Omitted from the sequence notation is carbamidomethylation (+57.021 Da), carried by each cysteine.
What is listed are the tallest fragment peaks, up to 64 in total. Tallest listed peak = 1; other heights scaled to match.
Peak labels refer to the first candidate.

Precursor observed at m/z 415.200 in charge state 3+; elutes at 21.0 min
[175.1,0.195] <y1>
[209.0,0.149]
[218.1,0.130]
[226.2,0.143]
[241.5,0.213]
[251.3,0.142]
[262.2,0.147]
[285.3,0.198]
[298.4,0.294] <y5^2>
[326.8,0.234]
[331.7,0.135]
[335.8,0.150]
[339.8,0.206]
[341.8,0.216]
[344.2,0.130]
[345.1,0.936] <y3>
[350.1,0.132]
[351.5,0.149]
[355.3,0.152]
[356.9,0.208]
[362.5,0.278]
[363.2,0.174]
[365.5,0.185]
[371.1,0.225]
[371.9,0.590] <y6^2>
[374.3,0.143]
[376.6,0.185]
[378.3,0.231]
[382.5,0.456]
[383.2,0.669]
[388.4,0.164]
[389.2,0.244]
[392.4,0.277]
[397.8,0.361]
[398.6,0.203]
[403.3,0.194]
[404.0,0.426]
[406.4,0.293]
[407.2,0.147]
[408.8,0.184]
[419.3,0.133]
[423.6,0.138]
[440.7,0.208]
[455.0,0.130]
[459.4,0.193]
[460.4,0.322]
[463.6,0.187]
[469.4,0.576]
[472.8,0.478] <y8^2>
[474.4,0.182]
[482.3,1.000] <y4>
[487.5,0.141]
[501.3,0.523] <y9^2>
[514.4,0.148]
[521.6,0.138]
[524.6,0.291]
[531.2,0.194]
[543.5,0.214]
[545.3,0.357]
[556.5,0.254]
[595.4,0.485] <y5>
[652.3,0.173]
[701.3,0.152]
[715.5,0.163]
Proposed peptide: NQGDSM(ox)IHAVR - 99%
Backbone bonds with an ion: 7 of 10; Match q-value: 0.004; Neutral mass: 1242.578 Da; Residues the ladder does not order: N1-Q2, D4-S5, A9-V10

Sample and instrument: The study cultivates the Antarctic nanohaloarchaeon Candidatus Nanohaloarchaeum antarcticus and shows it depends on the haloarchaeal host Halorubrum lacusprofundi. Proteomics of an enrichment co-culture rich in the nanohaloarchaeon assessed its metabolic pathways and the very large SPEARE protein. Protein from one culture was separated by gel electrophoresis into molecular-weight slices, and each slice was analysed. Sample conditions: run type: fraction series; organism: Candidatus Nanohaloarchaeum antarcticus with Halorubrum lacusprofundi (enrichment co-culture); material: cells (whole cell protein extract); extract: SDS-PAGE gel slice, in-gel trypsin digest; fraction: gel slice 52-95 kDa. Proteins were subjected to digestion with trypsin. MS instrument: Orbitrap Fusion Lumos. Fragment tolerance: 0.5 m/z.